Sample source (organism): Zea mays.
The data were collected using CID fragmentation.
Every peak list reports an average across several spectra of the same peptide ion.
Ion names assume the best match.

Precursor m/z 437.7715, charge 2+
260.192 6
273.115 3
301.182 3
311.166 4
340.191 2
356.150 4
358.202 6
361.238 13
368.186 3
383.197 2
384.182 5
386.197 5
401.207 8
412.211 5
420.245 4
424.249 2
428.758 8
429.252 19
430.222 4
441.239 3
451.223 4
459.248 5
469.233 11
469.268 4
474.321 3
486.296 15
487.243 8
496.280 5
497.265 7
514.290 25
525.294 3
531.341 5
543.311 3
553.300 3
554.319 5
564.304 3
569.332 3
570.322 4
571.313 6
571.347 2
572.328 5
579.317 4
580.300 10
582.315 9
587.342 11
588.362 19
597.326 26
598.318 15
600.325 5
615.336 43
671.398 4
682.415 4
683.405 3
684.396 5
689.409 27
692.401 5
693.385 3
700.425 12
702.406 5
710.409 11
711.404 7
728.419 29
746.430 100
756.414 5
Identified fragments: y2 260.192 | int(GTGG) 273.115 | y3 361.238 | b5-H2O 383.197 | b5-NH3 384.182 | b5 401.207 | precursor-H2O²⁺ 428.758 | precursor-NH3²⁺ 429.252 | y4 474.321 | a6 486.296 | b6-H2O 496.280 | b6-NH3 497.265 | b6 514.290 | y5 531.341 | a7 587.342 | y6 588.362 | b7-H2O 597.326 | b7 615.336 | y7-H2O 671.398 | y7 689.409 | a8 700.425 | b8-H2O 710.409 | b8-H2O isotope 711.404 | b8 728.419 | y8 746.430
Rank 1: KGTGGITIK, 0.99
Chemical formula: C38H71N11O12; Calculated mass: 873.5284 Da; Backbone bonds with an ion: 8 of 8; Stretches of unproven order: none